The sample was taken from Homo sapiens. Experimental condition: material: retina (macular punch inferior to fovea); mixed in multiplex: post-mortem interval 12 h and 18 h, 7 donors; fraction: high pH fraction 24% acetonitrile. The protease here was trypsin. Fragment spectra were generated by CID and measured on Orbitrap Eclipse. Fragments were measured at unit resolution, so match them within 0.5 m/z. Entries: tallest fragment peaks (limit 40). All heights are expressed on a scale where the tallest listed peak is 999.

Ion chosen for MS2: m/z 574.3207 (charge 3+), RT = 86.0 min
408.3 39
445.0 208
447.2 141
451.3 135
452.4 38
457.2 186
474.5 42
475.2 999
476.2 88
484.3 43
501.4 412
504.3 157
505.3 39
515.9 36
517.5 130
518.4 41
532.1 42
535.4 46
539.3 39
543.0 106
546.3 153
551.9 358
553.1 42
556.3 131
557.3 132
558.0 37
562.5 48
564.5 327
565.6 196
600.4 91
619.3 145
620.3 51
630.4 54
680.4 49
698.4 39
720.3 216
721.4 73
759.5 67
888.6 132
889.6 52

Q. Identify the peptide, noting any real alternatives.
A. [+304.2071]-VLLEELTDPTMR (99%)

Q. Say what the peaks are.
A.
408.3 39 n/a
445.0 208 b(5)^2
447.2 141 n/a
451.3 135 n/a
452.4 38 n/a
457.2 186 n/a
474.5 42 n/a
475.2 999 n/a
476.2 88 n/a
484.3 43 n/a
501.4 412 b(6)^2
504.3 157 y(4)
505.3 39 y(4) isotope
515.9 36 n/a
517.5 130 n/a
518.4 41 n/a
532.1 42 n/a
535.4 46 n/a
539.3 39 n/a
543.0 106 b(7)-18^2
546.3 153 y(9)^2
551.9 358 b(7)^2
553.1 42 n/a
556.3 131 n/a
557.3 132 n/a
558.0 37 n/a
562.5 48 n/a
564.5 327 n/a
565.6 196 n/a
600.4 91 b(8)-18^2
619.3 145 y(5)
620.3 51 y(5) isotope
630.4 54 b(3)
680.4 49 n/a
698.4 39 n/a
720.3 216 y(6)
721.4 73 y(6) isotope
759.5 67 b(4)
888.6 132 b(5)
889.6 52 b(5) isotope

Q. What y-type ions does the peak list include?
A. y4, y5, y6 and y9.

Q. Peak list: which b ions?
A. b3, b4, b5, b6 and b7.

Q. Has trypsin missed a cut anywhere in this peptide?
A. Zero missed sites.